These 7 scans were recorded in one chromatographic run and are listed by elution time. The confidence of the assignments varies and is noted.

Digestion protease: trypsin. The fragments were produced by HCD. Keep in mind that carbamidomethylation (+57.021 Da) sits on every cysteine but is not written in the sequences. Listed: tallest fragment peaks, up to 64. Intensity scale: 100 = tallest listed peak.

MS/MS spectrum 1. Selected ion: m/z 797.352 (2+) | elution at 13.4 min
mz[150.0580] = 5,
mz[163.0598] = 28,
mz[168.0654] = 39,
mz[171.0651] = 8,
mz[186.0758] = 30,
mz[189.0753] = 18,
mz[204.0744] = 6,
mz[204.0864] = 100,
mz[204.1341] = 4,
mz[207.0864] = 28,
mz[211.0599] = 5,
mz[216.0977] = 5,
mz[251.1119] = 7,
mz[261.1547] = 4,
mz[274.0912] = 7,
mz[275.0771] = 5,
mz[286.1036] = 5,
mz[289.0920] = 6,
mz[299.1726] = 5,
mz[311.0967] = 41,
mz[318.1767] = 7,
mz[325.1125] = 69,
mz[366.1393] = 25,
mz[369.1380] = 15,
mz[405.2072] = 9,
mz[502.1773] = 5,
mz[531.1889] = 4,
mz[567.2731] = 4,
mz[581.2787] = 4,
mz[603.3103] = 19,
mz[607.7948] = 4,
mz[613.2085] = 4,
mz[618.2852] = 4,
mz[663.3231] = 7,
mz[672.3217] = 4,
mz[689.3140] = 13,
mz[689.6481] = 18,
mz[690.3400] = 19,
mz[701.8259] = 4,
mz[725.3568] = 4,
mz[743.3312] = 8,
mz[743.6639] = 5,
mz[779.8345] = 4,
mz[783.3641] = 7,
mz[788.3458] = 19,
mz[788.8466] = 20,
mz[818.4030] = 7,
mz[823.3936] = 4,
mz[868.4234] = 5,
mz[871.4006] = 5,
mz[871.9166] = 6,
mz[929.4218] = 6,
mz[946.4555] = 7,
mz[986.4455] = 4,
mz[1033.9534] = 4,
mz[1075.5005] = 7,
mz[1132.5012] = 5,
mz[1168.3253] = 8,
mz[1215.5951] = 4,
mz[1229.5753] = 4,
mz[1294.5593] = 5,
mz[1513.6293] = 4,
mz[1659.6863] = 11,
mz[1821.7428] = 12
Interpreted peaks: 788.85 is precursor-NH3^2, 690.34 is y8, 603.31 is y7, 788.35 is precursor-H2O^2, 405.21 is y5, 1075.50 is y11, 318.18 is y4, 818.40 is y9, 946.46 is y10, 929.42 is y10-NH3, 216.10 is b2, 502.18 is b5-NH3, 286.10 is b3-NH3, 261.15 is y3, 204.13 is y2
Likeliest peptide: QSSDTEQQSPTSGGGK, confident
Mods: none
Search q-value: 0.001
Measured neutral mass: 1592.689 Da
Order taken from the database: Q1-S2, S3-T5, P10-T11, G15-K16

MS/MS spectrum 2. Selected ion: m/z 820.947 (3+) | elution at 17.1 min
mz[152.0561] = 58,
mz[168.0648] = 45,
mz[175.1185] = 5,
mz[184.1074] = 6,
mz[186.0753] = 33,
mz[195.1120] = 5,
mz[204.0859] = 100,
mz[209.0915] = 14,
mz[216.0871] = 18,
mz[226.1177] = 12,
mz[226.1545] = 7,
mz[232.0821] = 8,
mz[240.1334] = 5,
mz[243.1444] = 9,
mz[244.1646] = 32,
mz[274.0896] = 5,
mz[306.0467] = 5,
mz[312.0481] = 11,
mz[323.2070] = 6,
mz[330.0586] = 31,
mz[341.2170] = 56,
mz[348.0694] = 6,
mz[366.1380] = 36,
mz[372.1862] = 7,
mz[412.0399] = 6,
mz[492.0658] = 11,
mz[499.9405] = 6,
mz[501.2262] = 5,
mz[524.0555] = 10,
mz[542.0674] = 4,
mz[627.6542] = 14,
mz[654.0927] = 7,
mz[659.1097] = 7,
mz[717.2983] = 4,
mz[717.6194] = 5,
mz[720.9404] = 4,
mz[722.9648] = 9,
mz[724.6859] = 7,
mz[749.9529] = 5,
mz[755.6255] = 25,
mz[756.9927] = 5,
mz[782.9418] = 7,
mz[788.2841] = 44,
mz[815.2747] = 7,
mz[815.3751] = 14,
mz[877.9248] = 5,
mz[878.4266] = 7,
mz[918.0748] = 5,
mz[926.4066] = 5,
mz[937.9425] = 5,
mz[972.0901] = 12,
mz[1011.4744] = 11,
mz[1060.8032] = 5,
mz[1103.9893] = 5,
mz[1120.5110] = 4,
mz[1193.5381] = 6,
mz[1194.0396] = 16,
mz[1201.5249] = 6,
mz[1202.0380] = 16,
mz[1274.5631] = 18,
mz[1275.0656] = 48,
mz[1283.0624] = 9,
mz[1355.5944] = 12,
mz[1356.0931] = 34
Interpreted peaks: 341.22 is y3, 788.28 is precursor-H3PO4^3, 244.16 is y2, 226.12 is b2-NH3, 243.14 is b2, 226.15 is y2-H2O, 815.27 is precursor-NH3^3, 372.19 is b3, 323.21 is y3-H2O, 926.41 is y8-H3PO4, 1060.80 is b16^2, 501.23 is b4
Likeliest peptide: NKEES[+79.9663]S[+79.9663]DDEDKES[+79.9663]EEEPPK, leaning
Measured neutral mass: 2459.819 Da

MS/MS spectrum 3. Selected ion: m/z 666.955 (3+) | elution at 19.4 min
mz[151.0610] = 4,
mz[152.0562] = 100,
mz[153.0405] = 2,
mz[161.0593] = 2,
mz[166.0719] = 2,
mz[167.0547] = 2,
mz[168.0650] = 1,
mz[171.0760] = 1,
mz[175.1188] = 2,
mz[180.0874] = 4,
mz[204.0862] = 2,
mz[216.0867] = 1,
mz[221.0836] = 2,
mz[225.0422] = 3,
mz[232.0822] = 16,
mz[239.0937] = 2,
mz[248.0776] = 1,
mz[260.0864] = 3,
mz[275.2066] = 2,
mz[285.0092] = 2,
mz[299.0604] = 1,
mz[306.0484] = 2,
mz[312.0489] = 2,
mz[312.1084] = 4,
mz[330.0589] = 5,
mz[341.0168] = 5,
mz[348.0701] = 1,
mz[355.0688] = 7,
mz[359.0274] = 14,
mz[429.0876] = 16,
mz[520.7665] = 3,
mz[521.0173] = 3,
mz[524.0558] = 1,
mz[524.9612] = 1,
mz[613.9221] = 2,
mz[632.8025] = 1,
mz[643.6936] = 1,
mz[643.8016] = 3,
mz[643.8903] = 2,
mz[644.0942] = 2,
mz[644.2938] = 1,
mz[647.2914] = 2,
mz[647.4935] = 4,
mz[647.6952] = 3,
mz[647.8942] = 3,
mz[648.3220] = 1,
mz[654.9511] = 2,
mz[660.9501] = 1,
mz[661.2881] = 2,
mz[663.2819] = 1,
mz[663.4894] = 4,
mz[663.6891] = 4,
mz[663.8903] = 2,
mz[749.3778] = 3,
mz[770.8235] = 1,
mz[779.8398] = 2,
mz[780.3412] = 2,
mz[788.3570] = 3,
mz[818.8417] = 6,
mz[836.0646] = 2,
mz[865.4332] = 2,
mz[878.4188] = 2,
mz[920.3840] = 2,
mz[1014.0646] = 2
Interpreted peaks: 749.38 is y7, 260.09 is b3, 661.29 is precursor-H2O^3 13C, 878.42 is y8, 660.95 is precursor-H2O^3, 632.80 is y12^2, 648.32 is y6
Likeliest peptide: SGDLDSCPSTTETSQNTAK, leaning
Measured neutral mass: 1997.843 Da

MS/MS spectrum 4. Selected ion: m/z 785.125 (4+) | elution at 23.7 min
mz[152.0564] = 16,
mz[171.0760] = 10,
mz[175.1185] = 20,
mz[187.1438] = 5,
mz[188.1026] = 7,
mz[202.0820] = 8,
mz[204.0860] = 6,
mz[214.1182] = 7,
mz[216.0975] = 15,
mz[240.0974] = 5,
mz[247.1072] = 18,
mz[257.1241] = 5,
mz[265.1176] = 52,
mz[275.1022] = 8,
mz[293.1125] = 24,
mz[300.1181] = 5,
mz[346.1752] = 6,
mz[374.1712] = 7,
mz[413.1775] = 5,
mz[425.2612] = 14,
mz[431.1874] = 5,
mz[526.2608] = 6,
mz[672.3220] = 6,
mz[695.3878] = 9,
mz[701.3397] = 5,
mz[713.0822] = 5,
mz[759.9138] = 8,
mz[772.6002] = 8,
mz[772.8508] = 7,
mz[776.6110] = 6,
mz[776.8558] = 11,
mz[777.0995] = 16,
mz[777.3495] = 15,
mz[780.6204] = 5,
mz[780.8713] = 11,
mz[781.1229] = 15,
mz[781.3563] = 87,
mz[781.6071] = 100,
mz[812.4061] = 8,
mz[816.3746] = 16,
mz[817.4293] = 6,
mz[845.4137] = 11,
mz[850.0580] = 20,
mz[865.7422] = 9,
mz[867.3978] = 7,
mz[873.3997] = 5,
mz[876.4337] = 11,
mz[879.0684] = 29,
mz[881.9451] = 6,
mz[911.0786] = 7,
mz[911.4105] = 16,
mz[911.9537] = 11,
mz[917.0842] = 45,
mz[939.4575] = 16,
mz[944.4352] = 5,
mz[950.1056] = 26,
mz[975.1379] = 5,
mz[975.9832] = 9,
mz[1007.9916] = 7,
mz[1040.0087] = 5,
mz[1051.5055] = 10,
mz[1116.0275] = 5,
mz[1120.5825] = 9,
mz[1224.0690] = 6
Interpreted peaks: 781.12 is precursor-NH3^4 13C, 216.10 is b2, 845.41 is y7, 876.43 is y15^2, 780.87 is precursor-NH3^4, 911.95 is y16^2, 975.98 is y17^2, 812.41 is y14^2, 188.10 is a2, 526.26 is b5-H2O, 346.18 is y5^2, 1224.07 is b23^2, 780.62 is precursor-H2O^4, 1040.01 is y18^2, 431.19 is b4, 413.18 is b4-H2O
Likeliest peptide: NTNTINN[+0.9840]GTQQQAQSM[+15.9949]TTTIKPGDDWKK, leaning; else NTNTIN[+0.9840]NGTQQQAQSM[+15.9949]TTTIKPGDDWKK, doubtful
Measured neutral mass: 3136.471 Da

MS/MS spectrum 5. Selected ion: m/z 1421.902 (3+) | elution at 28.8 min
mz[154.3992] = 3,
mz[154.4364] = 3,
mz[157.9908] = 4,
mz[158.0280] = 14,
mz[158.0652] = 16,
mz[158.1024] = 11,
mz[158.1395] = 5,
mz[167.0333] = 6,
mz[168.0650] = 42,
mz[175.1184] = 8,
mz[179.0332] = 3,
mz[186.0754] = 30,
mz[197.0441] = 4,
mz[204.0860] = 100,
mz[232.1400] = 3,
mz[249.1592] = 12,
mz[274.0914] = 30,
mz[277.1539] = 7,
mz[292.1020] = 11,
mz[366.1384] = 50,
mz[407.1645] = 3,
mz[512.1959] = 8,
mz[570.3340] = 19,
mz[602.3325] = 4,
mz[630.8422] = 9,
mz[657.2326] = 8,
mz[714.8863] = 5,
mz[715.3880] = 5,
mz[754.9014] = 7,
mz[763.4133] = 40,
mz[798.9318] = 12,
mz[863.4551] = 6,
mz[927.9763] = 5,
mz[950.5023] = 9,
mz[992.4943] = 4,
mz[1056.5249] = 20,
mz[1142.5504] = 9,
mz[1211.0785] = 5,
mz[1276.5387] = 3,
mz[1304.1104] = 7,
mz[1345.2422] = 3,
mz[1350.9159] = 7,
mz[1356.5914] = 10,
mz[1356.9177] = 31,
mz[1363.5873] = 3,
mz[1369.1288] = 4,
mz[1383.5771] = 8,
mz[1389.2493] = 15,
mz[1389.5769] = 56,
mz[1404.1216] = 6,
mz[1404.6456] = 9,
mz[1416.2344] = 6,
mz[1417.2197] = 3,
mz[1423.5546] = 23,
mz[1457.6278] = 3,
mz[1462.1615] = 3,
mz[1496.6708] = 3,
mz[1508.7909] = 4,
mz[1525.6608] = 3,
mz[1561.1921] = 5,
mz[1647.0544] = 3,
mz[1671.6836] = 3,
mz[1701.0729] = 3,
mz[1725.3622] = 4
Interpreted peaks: 1389.58 is precursor-H3PO4^3 13C, 763.41 is y16^2, 1056.52 is y22^2, 570.33 is y6, 1389.25 is precursor-H3PO4^3, 249.16 is a2, 798.93 is y17^2, 630.84 is y13^2, 1142.55 is y24^2, 950.50 is y10, 175.12 is y1, 754.90 is y16-NH3^2, 1304.11 is y27^2, 277.15 is b2, 1416.23 is precursor-NH3^3, 863.46 is y18^2, 1211.08 is y25^2, 927.98 is y19^2, 715.39 is y15^2 13C, 714.89 is y15^2, 602.33 is y12^2, 1508.79 is y16-NH3, 992.49 is y20^2, 232.14 is y2
Likeliest peptide: YLEEDNS[+79.9663]DES[+79.9663]DAEGEHGDGAEEEAPPAGPRPGPEPAGLGR, leaning
Measured neutral mass: 4262.684 Da

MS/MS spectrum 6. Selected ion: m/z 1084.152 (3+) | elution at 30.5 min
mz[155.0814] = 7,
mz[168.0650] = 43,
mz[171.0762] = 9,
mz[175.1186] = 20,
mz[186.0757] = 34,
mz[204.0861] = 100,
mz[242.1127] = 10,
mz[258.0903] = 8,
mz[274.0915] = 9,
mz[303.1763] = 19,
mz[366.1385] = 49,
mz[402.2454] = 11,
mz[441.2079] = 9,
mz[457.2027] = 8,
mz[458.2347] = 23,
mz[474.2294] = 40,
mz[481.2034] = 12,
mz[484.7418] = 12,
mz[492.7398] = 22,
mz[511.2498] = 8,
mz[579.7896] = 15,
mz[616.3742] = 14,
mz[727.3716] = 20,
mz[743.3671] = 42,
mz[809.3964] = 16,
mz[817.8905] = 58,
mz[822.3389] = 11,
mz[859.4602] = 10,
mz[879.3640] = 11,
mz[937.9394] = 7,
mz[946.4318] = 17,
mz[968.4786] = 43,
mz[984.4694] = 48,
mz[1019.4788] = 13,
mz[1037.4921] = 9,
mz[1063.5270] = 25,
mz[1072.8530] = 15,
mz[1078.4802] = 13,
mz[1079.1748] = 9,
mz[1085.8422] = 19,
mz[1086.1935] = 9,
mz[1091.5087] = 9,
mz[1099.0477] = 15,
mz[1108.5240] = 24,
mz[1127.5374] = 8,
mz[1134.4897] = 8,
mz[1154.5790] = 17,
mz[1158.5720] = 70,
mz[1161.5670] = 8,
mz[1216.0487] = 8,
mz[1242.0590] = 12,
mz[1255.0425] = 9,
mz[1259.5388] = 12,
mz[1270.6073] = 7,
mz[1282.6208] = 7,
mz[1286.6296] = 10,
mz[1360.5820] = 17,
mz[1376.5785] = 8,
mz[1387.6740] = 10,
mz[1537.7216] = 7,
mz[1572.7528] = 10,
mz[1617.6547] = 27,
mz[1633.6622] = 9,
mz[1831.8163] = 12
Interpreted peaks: 984.47 is y10, 743.37 is y7, 474.23 is y4, 1617.65 is b17, 492.74 is y10^2, 175.12 is y1, 1154.58 is y12, 1360.58 is b15, 1078.48 is precursor-NH3^3, 1259.54 is b14, 879.36 is b10, 822.34 is b9, 242.11 is a3, 511.25 is int P[+15.9949]GAP[+15.9949]GV, 457.20 is y4-NH3
Likeliest peptide: GDPGP[+15.9949]PGPMGPPGETPCPPGNNGLP[+15.9949]GAP[+15.9949]GVP[+15.9949]GER, doubtful
Measured neutral mass: 3249.434 Da

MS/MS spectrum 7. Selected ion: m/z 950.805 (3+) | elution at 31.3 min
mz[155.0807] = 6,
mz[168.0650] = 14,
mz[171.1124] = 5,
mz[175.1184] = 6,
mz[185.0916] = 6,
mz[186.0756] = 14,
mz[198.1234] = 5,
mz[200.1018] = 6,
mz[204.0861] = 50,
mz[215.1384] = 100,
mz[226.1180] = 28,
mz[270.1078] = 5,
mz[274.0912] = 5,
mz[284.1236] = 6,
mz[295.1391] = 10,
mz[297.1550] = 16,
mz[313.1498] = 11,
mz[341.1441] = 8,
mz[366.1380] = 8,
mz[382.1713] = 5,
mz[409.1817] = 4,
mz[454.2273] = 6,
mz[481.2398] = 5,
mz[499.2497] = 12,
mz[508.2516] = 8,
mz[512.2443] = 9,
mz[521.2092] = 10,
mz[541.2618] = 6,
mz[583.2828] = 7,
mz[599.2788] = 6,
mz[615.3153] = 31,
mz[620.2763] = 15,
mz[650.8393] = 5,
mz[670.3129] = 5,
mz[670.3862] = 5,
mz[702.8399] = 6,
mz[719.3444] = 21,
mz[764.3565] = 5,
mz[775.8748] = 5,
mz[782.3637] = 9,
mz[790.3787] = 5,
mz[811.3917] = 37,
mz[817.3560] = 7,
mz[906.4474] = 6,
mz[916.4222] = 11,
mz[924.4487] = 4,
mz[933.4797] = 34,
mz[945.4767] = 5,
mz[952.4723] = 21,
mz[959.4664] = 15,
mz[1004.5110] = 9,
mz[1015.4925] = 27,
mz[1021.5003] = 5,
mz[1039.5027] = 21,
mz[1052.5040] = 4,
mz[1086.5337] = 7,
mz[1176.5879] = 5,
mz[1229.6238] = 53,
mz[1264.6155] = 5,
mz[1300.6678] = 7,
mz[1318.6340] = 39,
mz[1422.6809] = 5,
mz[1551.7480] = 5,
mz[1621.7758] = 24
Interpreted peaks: 215.14 is y2, 1229.62 is y12, 1318.63 is b28^2, 933.48 is y9, 615.32 is y12^2, 226.12 is int PQ, 1621.78 is b18, 952.47 is b11, 1039.50 is b12, 297.16 is b4-H2O, 620.28 is int PGDNHV, 499.25 is b6, 313.15 is int SPQ, 521.21 is int PGDNH, 295.14 is int SPQ-H2O, 782.36 is b9, 512.24 is int PQSAQ, 1004.51 is y10, 341.14 is int PGEG, 1300.67 is y13, 583.28 is int PQSAQA, 541.26 is int PGEGIS, 185.09 is int PS, 906.45 is y18^2, 155.08 is int GP, 454.23 is int PGEGI, 200.10 is int AQ, 284.12 is int PGE, 1021.50 is b12-H2O, 650.84 is y13^2, 198.12 is int PQ-CO, 1176.59 is y24^2, 764.36 is b9-H2O, 1264.62 is b14, 270.11 is int PGD, 481.24 is b6-H2O, 1422.68 is b16, 171.11 is b2
Likeliest peptide: VASGPSPGEGISPQSAQAPQAPGDNHVVPV, fairly confident
Mods: none
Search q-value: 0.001
Measured neutral mass: 2849.393 Da
Order taken from the database: V1-A2, S3-S6, P7-E9, G10-I11, P13-Q14, S15-A16, P19-Q20, P22-V28, P29-V30